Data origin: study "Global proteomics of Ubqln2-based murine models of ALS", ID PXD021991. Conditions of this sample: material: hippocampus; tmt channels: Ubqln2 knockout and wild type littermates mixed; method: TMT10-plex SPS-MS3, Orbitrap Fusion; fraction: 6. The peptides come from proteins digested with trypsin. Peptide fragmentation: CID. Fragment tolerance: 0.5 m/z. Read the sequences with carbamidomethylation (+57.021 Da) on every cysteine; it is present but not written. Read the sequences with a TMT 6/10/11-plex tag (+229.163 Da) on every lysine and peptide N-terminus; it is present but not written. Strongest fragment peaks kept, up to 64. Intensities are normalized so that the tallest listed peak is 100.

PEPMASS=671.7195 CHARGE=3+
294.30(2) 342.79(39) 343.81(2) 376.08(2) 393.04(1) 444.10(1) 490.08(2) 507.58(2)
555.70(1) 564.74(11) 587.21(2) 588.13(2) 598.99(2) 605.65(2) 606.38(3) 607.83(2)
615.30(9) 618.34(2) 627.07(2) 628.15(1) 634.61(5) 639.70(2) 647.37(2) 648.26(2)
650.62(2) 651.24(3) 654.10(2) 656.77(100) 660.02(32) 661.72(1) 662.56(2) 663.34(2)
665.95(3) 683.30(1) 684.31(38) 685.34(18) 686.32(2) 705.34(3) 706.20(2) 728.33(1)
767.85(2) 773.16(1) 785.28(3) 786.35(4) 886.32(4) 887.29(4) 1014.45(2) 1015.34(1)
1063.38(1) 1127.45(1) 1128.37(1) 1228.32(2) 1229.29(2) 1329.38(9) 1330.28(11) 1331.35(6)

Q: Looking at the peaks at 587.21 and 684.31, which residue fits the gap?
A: Taking the difference yields 97.10, in agreement with proline (P), residue mass 97.05.

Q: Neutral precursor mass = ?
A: By the relation M = (m/z − 1.00728) × 3, M is 2012.137 Da.

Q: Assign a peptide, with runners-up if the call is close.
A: AAVGVTGNDITTPPNK
Chance of being right: 99%
Next best: none in contention

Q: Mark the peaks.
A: 656.77 = b12-H2O++ or b12-NH3++, 342.79 = y4++, 684.31 = y4+, 685.34 = y4+ M+1, 564.74 = b10++, 615.30 = y9++ or b11++, 1329.38 = b12+, 886.32 = y6+, 294.30 = y3++, 587.21 = y3+, 376.08 = y1+, 1127.45 = b10+

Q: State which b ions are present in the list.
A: b10 and b12.